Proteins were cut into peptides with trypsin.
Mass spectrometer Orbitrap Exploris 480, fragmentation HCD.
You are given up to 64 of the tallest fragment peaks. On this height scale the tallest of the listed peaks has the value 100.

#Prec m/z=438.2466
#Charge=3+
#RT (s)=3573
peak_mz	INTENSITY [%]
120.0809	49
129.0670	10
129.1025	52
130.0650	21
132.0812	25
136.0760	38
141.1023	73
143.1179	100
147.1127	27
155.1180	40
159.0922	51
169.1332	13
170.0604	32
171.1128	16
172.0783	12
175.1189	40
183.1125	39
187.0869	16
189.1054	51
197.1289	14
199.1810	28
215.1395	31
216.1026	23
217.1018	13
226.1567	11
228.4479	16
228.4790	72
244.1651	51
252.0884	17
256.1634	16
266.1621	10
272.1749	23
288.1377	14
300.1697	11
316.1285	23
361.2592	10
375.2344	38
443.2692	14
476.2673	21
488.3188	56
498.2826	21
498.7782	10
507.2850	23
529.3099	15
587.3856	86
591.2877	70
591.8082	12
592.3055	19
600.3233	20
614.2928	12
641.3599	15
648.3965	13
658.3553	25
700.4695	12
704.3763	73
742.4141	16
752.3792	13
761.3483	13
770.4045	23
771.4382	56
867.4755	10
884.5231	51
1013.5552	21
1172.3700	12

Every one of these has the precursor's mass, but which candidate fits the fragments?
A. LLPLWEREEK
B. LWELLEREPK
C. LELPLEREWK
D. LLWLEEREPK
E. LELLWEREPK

Option B. Matched b and y fragment ions: 2 for A, 10 for B, 2 for C, 5 for D and 5 for E.

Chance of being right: 0.99
Matched peaks: y1 147.1127, y2 244.1651, y4 529.3099, y5 658.3553, y6 771.4382, y7 884.5231, y8 1013.5552, y8(2+) 507.2850, y9(2+) 600.3233, b2 300.1697, y1-18 129.1025, y2-18 226.1567, y8-18(2+) 498.2826, y8-17(2+) 498.7782, y9-17(2+) 591.8082, a2 272.1749, immonium W 159.0922